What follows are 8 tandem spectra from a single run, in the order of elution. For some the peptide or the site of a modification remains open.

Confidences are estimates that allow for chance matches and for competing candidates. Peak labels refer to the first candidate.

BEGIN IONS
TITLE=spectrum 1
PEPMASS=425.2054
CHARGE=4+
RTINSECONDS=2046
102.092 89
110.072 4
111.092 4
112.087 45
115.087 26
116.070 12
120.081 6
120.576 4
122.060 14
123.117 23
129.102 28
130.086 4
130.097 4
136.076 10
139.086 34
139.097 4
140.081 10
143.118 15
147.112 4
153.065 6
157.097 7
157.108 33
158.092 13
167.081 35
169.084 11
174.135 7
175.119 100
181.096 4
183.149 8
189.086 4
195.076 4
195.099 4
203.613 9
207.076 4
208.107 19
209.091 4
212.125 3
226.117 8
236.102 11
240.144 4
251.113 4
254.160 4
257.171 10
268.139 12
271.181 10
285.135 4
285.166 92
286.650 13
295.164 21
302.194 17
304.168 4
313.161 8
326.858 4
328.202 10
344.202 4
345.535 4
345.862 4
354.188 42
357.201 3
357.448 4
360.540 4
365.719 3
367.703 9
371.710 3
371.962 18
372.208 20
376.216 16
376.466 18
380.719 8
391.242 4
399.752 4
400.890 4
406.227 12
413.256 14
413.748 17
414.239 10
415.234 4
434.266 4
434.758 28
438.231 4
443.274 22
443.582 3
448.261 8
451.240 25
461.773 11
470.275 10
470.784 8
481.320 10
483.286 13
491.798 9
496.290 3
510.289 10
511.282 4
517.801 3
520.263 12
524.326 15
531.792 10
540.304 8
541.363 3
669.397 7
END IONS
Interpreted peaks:
- 112.087: imm. R-NH3
- 157.108: y1-H2O+
- 158.092: y1-NH3+
- 175.119: y1+
- 257.171: a2+
- 268.139: b2-NH3+
- 271.181: y4++
- 285.166: b2+
- 328.202: y8+++
- 354.188: b3-H3PO4+
- 391.242: y6-NH3++
- 399.752: y6++
- 434.266: y7-H2O++
- 434.758: y7-NH3++
- 443.274: y7++
- 451.240: b4-H3PO4+
- 483.286: y8-NH3++
- 491.798: y8++
- 524.326: y4-NH3+
- 541.363: y4+
Best candidate: RQS(ph)PS(ph)PSTRPIRR, 0.95
PTMs: phosphorylation on S3 and phosphorylation on S5

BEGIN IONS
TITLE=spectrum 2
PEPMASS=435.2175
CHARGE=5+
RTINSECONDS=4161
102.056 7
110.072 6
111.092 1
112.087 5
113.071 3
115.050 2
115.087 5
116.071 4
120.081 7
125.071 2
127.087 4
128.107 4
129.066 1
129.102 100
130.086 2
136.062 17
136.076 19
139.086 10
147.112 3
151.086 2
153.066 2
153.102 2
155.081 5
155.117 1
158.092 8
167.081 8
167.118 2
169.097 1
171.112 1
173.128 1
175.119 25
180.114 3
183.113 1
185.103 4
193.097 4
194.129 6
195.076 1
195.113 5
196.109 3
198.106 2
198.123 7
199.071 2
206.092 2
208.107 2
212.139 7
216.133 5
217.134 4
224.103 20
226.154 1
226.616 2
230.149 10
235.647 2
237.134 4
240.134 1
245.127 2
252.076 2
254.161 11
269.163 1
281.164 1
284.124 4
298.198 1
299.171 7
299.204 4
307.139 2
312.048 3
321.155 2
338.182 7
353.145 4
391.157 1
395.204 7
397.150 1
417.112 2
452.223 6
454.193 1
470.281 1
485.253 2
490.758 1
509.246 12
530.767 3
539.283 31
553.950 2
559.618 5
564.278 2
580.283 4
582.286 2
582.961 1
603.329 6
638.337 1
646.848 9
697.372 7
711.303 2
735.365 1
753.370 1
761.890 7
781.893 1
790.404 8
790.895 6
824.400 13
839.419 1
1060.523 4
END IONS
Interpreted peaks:
- 102.056: imm. E
- 112.087: imm. R-NH3
- 120.081: imm. F
- 136.076: imm. Y
- 158.092: y1-NH3+
- 173.128: a2+
- 175.119: y1+
- 183.113: b2-H2O+
- 198.106: y3++
- 226.616: y4++
- 284.124: internal PGE
- 321.155: y2-NH3+
- 338.182: y2+
- 395.204: y3+
- 397.150: internal TKS(ph)
- 452.223: y4+
- 490.758: y9++
- 509.246: y5+
- 530.767: y10-NH3++
- 539.283: y10++
- 559.618: y16+++
- 580.283: y6+
- 603.329: y11++
- 638.337: y12-NH3++
- 646.848: y12++
- 697.372: y13++
- 753.370: y14-NH3++
- 761.890: y14++
- 781.893: y15-NH3++
- 790.404: y15++
- 824.400: y8+
- 1060.523: y10-NH3+
Best candidate: VTKS(ph)PGETSKPRPFAGGGYR, 0.80; else VT(ph)KSPGETSKPRPFAGGGYR, 0.20
The fragments leave the site open.

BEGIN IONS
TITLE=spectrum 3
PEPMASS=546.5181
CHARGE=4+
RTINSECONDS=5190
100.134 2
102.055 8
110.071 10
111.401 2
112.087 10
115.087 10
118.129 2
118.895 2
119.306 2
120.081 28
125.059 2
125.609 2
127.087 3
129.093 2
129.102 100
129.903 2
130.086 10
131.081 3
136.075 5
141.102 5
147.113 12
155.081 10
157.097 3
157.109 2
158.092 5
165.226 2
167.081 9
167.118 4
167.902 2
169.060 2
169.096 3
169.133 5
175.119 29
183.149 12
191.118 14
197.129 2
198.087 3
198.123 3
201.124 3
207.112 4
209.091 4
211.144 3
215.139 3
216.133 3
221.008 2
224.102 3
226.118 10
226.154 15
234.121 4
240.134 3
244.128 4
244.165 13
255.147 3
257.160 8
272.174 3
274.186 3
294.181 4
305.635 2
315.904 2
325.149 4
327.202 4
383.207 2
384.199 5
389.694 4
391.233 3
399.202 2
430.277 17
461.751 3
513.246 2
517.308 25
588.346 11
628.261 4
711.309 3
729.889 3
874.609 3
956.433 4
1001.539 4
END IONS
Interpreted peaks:
- 102.055: imm. E
- 112.087: imm. R-NH3
- 157.109: y1-H2O+
- 158.092: y1-NH3+
- 175.119: y1+
- 226.118: internal TAA-H2O
- 244.128: internal TAA
- 257.160: y2-NH3+
- 274.186: y2+
- 384.199: b4-H3PO4+
- 430.277: y4+
- 513.246: b5-H3PO4+
- 517.308: y5+
- 588.346: y6+
- 1001.539: y11+
Best candidate: RAS(ph)SEDTLNKPGSTAASGVVR, 0.70; else RASS(ph)EDTLNKPGSTAASGVVR, 0.30
The fragments leave the site open.

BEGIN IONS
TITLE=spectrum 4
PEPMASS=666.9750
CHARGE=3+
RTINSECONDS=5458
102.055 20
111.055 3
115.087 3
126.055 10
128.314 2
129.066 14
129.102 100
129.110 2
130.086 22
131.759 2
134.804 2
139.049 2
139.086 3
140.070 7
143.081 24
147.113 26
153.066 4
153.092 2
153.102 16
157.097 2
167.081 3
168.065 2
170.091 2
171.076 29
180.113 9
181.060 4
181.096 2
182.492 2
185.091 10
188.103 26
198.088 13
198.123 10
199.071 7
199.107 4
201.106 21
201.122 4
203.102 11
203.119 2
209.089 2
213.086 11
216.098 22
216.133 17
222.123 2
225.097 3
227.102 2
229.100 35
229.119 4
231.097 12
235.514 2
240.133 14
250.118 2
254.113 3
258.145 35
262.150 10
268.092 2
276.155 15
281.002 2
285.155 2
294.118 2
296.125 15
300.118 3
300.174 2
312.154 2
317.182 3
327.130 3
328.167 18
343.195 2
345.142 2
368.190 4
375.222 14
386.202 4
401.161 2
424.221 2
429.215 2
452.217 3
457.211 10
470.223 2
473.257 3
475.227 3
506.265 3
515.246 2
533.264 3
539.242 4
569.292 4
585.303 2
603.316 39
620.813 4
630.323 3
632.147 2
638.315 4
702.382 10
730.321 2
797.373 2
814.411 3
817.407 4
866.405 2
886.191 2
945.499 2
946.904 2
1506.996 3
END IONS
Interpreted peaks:
- 102.055: imm. E
- 129.102: y1-H2O+
- 130.086: y1-NH3+
- 147.113: y1+
- 188.103: a2+
- 198.088: b2-H2O+
- 199.071: b2-NH3+
- 216.098: b2+
- 258.145: y2-H2O+
- 276.155: y2+
- 312.154: internal DVP
- 317.182: internal TSK
- 327.130: b3-H2O+
- 328.167: internal VPM
- 343.195: internal KDV
- 345.142: b3+
- 375.222: y3+
- 457.211: internal PMVE
- 470.223: internal PEKD
- 473.257: y8++
- 506.265: y4+
- 569.292: internal PEKDV
- 585.303: y5-H2O+
- 603.316: y5+
- 620.813: y11-H3PO4++
- 702.382: y6+
- 817.407: y7+
- 945.499: y8+
Best candidate: NTETSKS(ph)PEKDVPMVEK, 0.98
PTMs: phosphorylation on S7

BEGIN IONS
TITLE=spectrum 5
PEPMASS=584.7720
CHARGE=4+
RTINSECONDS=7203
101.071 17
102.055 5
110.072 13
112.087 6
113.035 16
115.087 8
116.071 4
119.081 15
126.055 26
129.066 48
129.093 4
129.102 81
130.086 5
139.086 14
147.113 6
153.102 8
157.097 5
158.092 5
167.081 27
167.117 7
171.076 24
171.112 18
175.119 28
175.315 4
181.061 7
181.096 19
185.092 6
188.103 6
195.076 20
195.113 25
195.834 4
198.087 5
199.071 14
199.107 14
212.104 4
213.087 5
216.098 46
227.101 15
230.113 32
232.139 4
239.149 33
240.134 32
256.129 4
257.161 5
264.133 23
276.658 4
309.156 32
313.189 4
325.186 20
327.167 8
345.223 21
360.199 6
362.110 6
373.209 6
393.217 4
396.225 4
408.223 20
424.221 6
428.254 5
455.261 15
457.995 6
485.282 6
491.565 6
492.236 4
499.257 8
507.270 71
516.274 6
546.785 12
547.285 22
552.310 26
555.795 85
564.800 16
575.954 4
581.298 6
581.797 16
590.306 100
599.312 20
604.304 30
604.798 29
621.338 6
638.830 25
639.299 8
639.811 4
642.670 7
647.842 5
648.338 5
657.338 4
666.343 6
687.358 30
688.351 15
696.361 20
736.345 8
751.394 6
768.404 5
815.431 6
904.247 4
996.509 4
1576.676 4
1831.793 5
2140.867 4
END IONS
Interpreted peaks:
- 101.071: imm. Q
- 112.087: imm. R-NH3
- 158.092: y1-NH3+
- 175.119: y1+
- 188.103: a2+
- 198.087: b2-H2O+
- 199.071: b2-NH3+
- 216.098: b2+
- 232.139: y2+
- 309.156: internal NPP
- 345.223: y3+
- 393.217: y8-H3PO4++
- 428.254: y4-H3PO4+
- 485.282: y5-H3PO4+
- 507.270: y10-H3PO4++
- 555.795: y11-H3PO4++
- 599.312: y12-H3PO4++
- 639.299: y12-H2O++
- 647.842: y13-H3PO4++
- 648.338: y13-H3PO4++ M+1
- 696.361: y14-H3PO4++
- 736.345: y14-H2O++
Best candidate: TNPPT(ph)QKPPSPPMSGRGT(ph)LGR, 0.40; else TNPPT(ph)QKPPS(ph)PPMSGRGTLGR, 0.30; else TNPPT(ph)QKPPSPPMS(ph)GRGTLGR, 0.20; else TNPPTQKPPS(ph)PPMSGRGT(ph)LGR, 0.05
The fragments leave the site open.

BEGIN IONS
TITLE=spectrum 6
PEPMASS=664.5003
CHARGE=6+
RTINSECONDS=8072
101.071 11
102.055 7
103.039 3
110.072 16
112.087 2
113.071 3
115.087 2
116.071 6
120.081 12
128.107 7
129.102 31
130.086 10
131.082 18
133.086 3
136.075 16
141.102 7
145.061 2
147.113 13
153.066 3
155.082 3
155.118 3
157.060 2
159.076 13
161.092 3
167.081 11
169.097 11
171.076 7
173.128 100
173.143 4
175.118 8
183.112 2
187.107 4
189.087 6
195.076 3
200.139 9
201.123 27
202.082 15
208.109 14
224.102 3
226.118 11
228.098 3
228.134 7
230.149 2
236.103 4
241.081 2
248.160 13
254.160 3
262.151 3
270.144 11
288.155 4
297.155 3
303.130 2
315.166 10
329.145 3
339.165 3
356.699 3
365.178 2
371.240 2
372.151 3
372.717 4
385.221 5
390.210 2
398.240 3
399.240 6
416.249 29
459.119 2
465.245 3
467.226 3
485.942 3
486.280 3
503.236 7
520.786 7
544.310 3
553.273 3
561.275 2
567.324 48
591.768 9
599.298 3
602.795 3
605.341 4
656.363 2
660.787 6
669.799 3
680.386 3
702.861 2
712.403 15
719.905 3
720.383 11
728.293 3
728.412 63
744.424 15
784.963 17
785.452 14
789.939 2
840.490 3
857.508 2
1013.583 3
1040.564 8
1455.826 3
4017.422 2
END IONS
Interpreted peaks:
- 101.071: imm. Q
- 110.072: imm. H
- 112.087: imm. R-NH3
- 116.071: y2-NH3++
- 129.102: y1-H2O+
- 130.086: y1-NH3+
- 131.082: internal SA-CO
- 141.102: internal PA-CO
- 145.061: internal GS
- 147.113: y1+
- 155.082: internal PG
- 159.076: internal SA
- 161.092: internal ST-CO
- 169.097: internal PA
- 171.076: internal ST-H2O
- 173.128: a2+
- 183.112: b2-H2O+
- 187.107: internal VS
- 189.087: internal ST
- 200.139: internal NI-CO
- 201.123: b2+
- 202.082: internal SN
- 226.118: internal PAG
- 228.134: internal NI
- 230.149: y2-H2O+
- 248.160: y2+
- 254.160: internal PR
- 270.144: b3-H2O+
- 288.155: b3+
- 297.155: internal PAGA
- 303.130: internal TSN
- 315.166: internal SNI
- 356.699: y8++
- 398.240: y4-H2O+
- 416.249: y4+
- 465.245: internal PAGAPA
- 485.942: y14+++
- 486.280: y14+++ M+1
- 544.310: y6+
- 712.403: y8+
- 719.905: y14-NH3++
- 728.412: y14++
- 744.424: internal PPRHQK
- 784.963: y15++
- 840.490: y9+
- 1455.826: y14+
Best candidate: TVSS(ph)PPTS(ph)PRPGSAATVSASTSNIIPPRHQKPAGAPATK, 0.10; else TVSSPPTS(ph)PRPGSAATVS(ph)ASTSNIIPPRHQKPAGAPATK, 0.05; else TVSSPPTS(ph)PRPGSAATVSASTS(ph)NIIPPRHQKPAGAPATK, 0.05; else TVSSPPTS(ph)PRPGSAATVSAS(ph)TSNIIPPRHQKPAGAPATK, 0.05
The fragments leave the site open.

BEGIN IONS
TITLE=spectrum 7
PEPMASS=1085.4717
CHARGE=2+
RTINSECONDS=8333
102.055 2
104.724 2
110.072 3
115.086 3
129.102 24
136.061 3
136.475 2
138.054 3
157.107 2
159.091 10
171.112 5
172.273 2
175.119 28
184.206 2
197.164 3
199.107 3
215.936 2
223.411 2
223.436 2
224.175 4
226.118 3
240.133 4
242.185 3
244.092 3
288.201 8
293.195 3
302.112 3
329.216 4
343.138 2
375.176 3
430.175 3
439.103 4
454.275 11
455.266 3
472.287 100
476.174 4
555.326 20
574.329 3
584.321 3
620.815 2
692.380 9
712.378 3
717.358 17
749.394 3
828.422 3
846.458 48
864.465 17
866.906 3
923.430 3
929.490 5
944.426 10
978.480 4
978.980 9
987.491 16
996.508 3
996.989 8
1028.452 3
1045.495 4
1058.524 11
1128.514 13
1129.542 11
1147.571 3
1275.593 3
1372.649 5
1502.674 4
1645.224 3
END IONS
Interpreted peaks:
- 102.055: imm. E
- 110.072: imm. H
- 157.107: y1-H2O+
- 159.091: imm. W
- 175.119: y1+
- 224.175: b2-H2O+
- 242.185: b2+
- 244.092: internal DQ
- 288.201: y2+
- 302.112: internal WD
- 329.216: b3+
- 454.275: y4-H2O+
- 455.266: y4-NH3+
- 472.287: y4+
- 476.174: internal SSWD
- 555.326: y5-H3PO4+
- 584.321: b5-H2O+
- 692.380: y6-H3PO4+
- 717.358: b6+
- 749.394: y7-H3PO4+
- 846.458: y8-H3PO4+
- 944.426: y8+
- 1028.452: b9-NH3+
- 1045.495: b9+
- 1128.514: b10-H3PO4+
Best candidate: KLSSWDQAET(ph)PGHT(ph)PSLR, 0.95
PTMs: phosphorylation on T10 and phosphorylation on T14

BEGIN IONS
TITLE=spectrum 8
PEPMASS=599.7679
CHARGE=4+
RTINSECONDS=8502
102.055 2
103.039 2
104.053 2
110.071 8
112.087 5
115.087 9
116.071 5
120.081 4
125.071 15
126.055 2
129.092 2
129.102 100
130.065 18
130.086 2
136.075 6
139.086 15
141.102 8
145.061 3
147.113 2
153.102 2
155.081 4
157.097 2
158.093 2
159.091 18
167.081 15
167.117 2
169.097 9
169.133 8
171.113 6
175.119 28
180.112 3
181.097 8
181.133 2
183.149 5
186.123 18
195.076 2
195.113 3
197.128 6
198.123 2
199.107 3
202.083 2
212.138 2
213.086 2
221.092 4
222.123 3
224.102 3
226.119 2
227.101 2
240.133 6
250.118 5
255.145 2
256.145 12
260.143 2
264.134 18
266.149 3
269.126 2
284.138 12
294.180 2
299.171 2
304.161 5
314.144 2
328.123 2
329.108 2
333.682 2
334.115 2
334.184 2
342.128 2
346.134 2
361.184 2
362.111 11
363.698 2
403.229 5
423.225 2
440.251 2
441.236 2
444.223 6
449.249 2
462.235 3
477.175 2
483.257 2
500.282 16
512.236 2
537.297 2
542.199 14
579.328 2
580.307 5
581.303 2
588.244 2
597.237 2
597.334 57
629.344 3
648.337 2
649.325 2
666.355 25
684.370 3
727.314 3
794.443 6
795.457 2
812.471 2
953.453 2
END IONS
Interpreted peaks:
- 102.055: imm. E
- 104.053: imm. M
- 112.087: imm. R-NH3
- 158.093: y1-NH3+
- 159.091: imm. W
- 169.097: b2-NH3+
- 175.119: y1+
- 186.123: b2+
- 266.149: b3-NH3+
- 294.180: internal PPV
- 299.171: y5++
- 304.161: y2+
- 333.682: y6-H3PO4++
- 346.134: internal SGSN
- 362.111: internal PPS(ph)
- 403.229: y3+
- 423.225: internal PPVE
- 449.249: b5-H3PO4+
- 483.257: y4-NH3+
- 500.282: y4+
- 512.236: y8++
- 579.328: y5-H2O+
- 580.307: y5-NH3+
- 597.334: y5+
- 666.355: y6-H3PO4+
- 727.314: b7-H2O+
- 794.443: y7-H3PO4+
Best candidate: GKPPS(ph)PTPWSGSNMKS(ph)PPVER, 0.50; else GKPPSPT(ph)PWSGSNMKS(ph)PPVER, 0.15; else GKPPS(ph)PT(ph)PWSGSNMKSPPVER, 0.10; else GKPPSPTPWS(ph)GSNMKS(ph)PPVER, 0.05
The fragments leave the site open.

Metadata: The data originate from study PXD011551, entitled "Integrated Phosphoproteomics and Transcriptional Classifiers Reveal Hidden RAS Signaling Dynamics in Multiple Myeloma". Organism: Homo sapiens. The sample: health: multiple myeloma; strain: MM.1S; extract: phosphopeptide enrichment (Fe3+-IMAC). Enzyme used for proteolysis: trypsin. Instrument = Q Exactive Plus; fragmentation = HCD.